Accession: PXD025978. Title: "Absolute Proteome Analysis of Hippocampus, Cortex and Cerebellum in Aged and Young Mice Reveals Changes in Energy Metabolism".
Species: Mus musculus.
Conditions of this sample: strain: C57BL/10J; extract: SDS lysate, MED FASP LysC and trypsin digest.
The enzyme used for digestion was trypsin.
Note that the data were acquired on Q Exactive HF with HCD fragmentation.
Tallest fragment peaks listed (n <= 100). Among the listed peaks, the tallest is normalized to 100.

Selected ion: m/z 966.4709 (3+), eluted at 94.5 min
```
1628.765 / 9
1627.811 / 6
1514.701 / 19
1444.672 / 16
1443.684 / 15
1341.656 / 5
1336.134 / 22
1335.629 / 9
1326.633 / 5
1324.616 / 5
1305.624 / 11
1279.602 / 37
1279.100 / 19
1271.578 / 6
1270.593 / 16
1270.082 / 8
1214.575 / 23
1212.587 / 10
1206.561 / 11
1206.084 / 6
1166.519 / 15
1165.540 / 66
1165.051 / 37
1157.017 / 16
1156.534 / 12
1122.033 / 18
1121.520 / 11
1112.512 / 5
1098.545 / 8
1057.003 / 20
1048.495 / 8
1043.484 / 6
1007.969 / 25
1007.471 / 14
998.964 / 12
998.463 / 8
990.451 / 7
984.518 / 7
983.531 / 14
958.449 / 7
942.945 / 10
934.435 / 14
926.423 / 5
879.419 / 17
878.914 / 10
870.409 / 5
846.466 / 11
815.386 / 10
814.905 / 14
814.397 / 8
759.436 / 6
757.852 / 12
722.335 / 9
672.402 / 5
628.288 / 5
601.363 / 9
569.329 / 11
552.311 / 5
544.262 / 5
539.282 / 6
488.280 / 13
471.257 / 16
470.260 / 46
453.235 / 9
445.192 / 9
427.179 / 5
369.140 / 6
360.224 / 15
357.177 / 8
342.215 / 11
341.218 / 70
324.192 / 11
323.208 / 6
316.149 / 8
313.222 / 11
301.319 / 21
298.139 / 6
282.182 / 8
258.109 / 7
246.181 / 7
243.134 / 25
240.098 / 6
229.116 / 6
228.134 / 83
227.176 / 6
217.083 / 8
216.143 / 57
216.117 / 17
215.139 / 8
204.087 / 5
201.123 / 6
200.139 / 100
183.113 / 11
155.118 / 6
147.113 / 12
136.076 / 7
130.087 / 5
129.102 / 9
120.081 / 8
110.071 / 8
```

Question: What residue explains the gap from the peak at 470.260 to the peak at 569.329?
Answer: The peaks are 99.069 apart, matching valine (V) with residue mass 99.068.

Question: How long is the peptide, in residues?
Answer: 26 residues long.

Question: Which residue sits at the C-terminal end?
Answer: Lysine, written K.

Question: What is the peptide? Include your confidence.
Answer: NLLEVSEVEQELACQNDHSSALQNVK
How sure: 99%

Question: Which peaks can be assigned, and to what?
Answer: 147.113: y1; 246.181: y2; 360.224: y3; 488.280: y4; 601.363: y5; 672.402: y6; 759.436: y7; 846.466: y8; 983.531: y9; 1098.545: y10; 1212.587: y11; 722.335: y13^2; 1514.701: y14; 757.852: y14^2; 814.397: y15^2; 878.914: y16^2; 942.945: y17^2; 1007.471: y18^2; 1057.003: y19^2; 1121.520: y20^2; 1165.051: y21^2; 1214.575: y22^2; 1279.100: y23^2; 1335.629: y24^2; 228.134: b2; 341.218: b3; 470.260: b4; 569.329: b5; 129.102: y1-H2O; 130.087: y1-NH3; 342.215: y3-H2O; 471.257: y4-NH3; 870.409: y16-NH3^2; 934.435: y17-NH3^2; 998.463: y18-H2O^2; 998.964: y18-NH3^2; 1048.495: y19-NH3^2; 1112.512: y20-H2O^2; 1156.534: y21-NH3^2; 1270.082: y23-H2O^2; 323.208: b3-H2O; 324.192: b3-NH3; 453.235: b4-NH3; 552.311: b5-NH3; 200.139: a2; 313.222: a3; 201.123: int(EV-CO); 215.139: int(LE-CO); 217.083: int(SE); 227.176: int(LL); 229.116: int(EV); 240.098: int(EQ-H2O); 243.134: int(LE); 258.109: int(EQ); 298.139: int(EVS-H2O); 316.149: int(EVS); 357.177: int(VEQ); 445.192: int(EVSE); 110.071: immonium H; 814.905: y15^2+i; 879.419: y16^2+i; 1007.969: y18^2+i; 1270.593: y23-H2O^2+i; 1279.602: y23^2+i; 1336.134: y24^2+i